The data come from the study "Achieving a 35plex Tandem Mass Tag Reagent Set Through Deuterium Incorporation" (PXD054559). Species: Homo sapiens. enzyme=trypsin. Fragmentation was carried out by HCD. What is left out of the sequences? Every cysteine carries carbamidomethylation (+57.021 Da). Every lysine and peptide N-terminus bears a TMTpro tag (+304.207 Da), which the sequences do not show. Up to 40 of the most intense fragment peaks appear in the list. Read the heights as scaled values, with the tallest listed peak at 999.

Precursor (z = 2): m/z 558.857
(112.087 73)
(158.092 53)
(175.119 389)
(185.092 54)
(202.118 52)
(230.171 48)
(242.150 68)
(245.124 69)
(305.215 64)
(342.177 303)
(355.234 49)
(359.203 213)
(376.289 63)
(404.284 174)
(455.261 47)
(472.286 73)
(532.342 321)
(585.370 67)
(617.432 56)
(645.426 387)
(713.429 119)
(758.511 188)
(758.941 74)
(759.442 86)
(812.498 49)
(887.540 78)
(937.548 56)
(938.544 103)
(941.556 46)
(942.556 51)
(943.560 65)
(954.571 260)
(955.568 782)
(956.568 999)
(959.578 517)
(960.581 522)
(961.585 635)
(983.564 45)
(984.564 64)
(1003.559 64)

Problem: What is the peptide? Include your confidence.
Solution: VQLLPSR [0.99]

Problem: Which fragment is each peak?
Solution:
immonium R-17	112.09
y1-17	158.09
y1	175.12
y2-17	245.12
intact tag	305.22
y3-17	342.18
internal-QLL	355.23
y3	359.20
a1	376.29
b1	404.28
y4-17	455.26
y4	472.29
b2	532.34
y5	585.37
a3	617.43
b3	645.43
y6	713.43
b4	758.51

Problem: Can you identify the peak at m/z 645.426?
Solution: The m/z 645.426 peak is b3, meaning the first 3 residues (VQL), charge 1+.

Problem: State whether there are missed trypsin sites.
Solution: Count: 0.